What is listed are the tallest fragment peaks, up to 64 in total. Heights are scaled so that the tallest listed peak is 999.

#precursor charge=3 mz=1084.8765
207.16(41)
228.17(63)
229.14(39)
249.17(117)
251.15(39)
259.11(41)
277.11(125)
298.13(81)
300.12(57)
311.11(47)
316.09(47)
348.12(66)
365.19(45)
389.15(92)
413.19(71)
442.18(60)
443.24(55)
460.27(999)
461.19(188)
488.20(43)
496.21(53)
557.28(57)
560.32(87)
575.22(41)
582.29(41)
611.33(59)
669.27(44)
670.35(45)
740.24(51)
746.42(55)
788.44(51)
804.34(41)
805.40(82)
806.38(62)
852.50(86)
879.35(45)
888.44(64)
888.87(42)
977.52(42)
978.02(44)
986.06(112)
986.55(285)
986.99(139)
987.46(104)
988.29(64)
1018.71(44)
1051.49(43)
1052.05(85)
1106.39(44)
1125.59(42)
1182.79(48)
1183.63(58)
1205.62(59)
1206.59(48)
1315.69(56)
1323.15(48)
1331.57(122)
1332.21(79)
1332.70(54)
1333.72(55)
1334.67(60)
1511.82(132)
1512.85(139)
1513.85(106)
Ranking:
  IYAEDPSNNFMPVAGPLVHLSTPRADPSTR (90%)
Mods: none | Formula: C143H222N40O45S | Error: +1.3 ppm | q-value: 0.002 | Protein: Methylcrotonoyl-CoA carboxylase subunit alpha, mitochondrial (MCCC1, Q96RQ3) | Protein positions: 386-415 | Observed mass: 3251.608 Da | Stretches of unproven order: I1-Y2, E4-D5, P6-F10, P12-V18, H19-A25, P27-R30
Fragment annotation:
207.16(41) <?>
228.17(63) <?>
229.14(39) <?>
249.17(117) <a2>
251.15(39) <?>
259.11(41) <?>
277.11(125) <b2>
298.13(81) <?>
300.12(57) <?>
311.11(47) <?>
316.09(47) <?>
348.12(66) <b3>
365.19(45) <?>
389.15(92) <?>
413.19(71) <?>
442.18(60) <y4-H2O>
443.24(55) <?>
460.27(999) <y4>
461.19(188) <y4 iso1>
488.20(43) <?>
496.21(53) <?>
557.28(57) <y5-H2O>
560.32(87) <?>
575.22(41) <y5>
582.29(41) <?>
611.33(59) <?>
669.27(44) <y12^2+>
670.35(45) <?>
740.24(51) <?>
746.42(55) <?>
788.44(51) <?>
804.34(41) <?>
805.40(82) <?>
806.38(62) <?>
852.50(86) <y16^2+ or b16^2+>
879.35(45) <?>
888.44(64) <?>
888.87(42) <?>
977.52(42) <?>
978.02(44) <?>
986.06(112) <y19^2+>
986.55(285) <?>
986.99(139) <?>
987.46(104) <?>
988.29(64) <?>
1018.71(44) <?>
1051.49(43) <?>
1052.05(85) <y20^2+>
1106.39(44) <?>
1125.59(42) <?>
1182.79(48) <?>
1183.63(58) <y11-NH3>
1205.62(59) <?>
1206.59(48) <?>
1315.69(56) <?>
1323.15(48) <?>
1331.57(122) <y25^2+>
1332.21(79) <?>
1332.70(54) <?>
1333.72(55) <?>
1334.67(60) <?>
1511.82(132) <?>
1512.85(139) <?>
1513.85(106) <?>

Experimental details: The sample is from Homo sapiens. Streptavidin-agarose affinity purification of biotinylated proteins from one 15 cm dish; on-bead tryptic digestion; LC-MS/MS on LTQ Orbitrap with 45 or 60 min gradients; MaxQuant analysis. The sample: strain: HEK293A; material: cells; genotype: co-transfected NTD-RRP1B and CTD-PP1g split TurboID; treatment: biotin labeling; time: 4 h biotin labeling; extract: streptavidin affinity purification, on-bead digestion. The protein sample was treated with trypsin for digestion. Spectra were recorded on LTQ Orbitrap using HCD fragmentation. Low-resolution MS/MS; allow 0.5 m/z on fragment masses.